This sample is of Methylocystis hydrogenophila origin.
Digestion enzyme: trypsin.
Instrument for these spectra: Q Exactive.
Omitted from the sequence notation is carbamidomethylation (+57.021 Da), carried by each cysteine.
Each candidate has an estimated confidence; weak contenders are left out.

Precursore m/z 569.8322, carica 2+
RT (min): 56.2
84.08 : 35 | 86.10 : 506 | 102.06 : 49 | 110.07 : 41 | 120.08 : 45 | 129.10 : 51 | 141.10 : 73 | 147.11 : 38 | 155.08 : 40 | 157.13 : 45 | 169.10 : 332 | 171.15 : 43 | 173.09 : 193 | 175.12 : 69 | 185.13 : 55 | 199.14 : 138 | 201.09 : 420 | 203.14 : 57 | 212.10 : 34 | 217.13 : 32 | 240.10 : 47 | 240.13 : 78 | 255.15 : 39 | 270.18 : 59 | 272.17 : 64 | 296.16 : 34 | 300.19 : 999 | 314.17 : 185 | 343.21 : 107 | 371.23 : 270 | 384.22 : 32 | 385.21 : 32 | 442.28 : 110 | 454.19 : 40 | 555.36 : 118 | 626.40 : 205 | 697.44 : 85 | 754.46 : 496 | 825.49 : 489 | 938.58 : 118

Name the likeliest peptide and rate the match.
AEIAGAALVAPR - 0.99

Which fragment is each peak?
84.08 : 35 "?" | 86.10 : 506 "immonium L/I" | 102.06 : 49 "immonium E" | 110.07 : 41 "?" | 120.08 : 45 "?" | 129.10 : 51 "?" | 141.10 : 73 "int. AP-CO" | 147.11 : 38 "?" | 155.08 : 40 "?" | 157.13 : 45 "int. IA-CO" | 169.10 : 332 "int. AP" | 171.15 : 43 "?" | 173.09 : 193 "a2" | 175.12 : 69 "y1" | 185.13 : 55 "int. IA" | 199.14 : 138 "?" | 201.09 : 420 "b2" | 203.14 : 57 "?" | 212.10 : 34 "?" | 217.13 : 32 "?" | 240.10 : 47 "?" | 240.13 : 78 "?" | 255.15 : 39 "y2-NH3" | 270.18 : 59 "?" | 272.17 : 64 "y2" | 296.16 : 34 "b3-H2O" | 300.19 : 999 "?" | 314.17 : 185 "b3" | 343.21 : 107 "y3" | 371.23 : 270 "?" | 384.22 : 32 "?" | 385.21 : 32 "b4" | 442.28 : 110 "y4" | 454.19 : 40 "?" | 555.36 : 118 "y5" | 626.40 : 205 "y6" | 697.44 : 85 "y7" | 754.46 : 496 "y8" | 825.49 : 489 "y9" | 938.58 : 118 "y10"

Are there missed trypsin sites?
No.

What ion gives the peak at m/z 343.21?
The annotation at m/z 343.21 is y3, which stands for the last 3 residues (APR), charge 1+.

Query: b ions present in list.
b2, b3 and b4.